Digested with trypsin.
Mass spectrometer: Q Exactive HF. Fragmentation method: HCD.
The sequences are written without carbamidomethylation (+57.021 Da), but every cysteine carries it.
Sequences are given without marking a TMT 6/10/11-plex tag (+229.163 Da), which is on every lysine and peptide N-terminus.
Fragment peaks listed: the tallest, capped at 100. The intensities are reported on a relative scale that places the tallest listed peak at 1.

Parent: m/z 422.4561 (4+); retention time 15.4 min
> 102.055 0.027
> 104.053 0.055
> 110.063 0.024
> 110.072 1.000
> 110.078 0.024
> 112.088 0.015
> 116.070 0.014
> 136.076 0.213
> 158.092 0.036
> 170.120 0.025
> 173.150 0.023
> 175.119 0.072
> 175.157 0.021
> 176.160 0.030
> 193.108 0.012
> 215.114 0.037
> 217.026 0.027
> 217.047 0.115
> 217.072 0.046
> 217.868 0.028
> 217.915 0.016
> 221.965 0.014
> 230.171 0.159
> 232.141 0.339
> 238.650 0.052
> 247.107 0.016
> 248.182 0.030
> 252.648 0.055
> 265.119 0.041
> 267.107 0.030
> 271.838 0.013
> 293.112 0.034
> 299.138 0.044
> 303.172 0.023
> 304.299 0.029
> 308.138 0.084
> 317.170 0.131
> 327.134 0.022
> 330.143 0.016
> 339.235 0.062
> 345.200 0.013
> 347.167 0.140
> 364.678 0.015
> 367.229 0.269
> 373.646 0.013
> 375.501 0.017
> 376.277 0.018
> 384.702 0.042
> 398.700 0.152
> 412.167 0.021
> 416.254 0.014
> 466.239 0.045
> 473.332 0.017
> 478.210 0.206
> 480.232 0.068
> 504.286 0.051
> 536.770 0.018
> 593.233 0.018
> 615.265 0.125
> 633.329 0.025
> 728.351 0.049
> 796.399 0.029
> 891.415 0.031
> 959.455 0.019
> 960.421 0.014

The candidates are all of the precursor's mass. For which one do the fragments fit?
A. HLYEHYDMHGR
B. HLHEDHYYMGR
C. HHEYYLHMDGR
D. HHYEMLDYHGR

Answer: C

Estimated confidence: very strong
Identified fragments:
  175.119 y1
  232.141 y2
  347.167 y3
  478.210 y4
  615.265 y5
  308.138 y5 2+
  728.351 y6
  364.678 y6 2+
  891.415 y7
  367.229 b1
  504.286 b2
  252.648 b2 2+
  633.329 b3
  317.170 b3 2+
  796.399 b4
  398.700 b4 2+
  959.455 b5
  480.232 b5 2+
  536.770 b6 2+
  158.092 y1-NH3
  215.114 y2-NH3
  330.143 y3-NH3
  339.235 a1
  265.119 int(EY-CO)
  267.107 int(HE)
  293.112 int(EY)
  299.138 int(YY-CO)
  327.134 int(YY)
  593.233 int(HEYY)
  102.055 E immonium
  104.053 M immonium
  110.072 H immonium
  112.088 R-NH3 immonium
  136.076 Y immonium
  230.171 intact tag